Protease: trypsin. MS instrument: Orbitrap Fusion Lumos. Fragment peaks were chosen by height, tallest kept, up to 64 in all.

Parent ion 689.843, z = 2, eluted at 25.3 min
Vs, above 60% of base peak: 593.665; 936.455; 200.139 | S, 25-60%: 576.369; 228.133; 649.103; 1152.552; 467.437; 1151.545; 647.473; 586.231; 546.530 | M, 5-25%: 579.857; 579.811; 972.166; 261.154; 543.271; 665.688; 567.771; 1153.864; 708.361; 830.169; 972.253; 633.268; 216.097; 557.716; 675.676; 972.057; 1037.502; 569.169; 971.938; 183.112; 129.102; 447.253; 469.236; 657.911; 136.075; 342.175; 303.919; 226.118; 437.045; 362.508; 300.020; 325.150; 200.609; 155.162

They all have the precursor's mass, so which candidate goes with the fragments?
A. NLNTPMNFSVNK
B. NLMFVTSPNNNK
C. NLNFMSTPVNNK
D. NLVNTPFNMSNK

Choice A (NLNTPMNFSVNK). Number of matched b and y ions: 8 for A, 3 for B, 5 for C and 3 for D.

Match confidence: confident, 99%
Matched peaks: 129.102 [y1-H2O+], 200.139 [a2+], 228.133 [b2+], 261.154 [y2+], 325.150 [b3-NH3+], 342.175 [b3+], 447.253 [y4+], 708.361 [y6+], 936.455 [y8+], 1037.502 [y9+], 1151.545 [y10+], 1152.552 [y10+ iso1]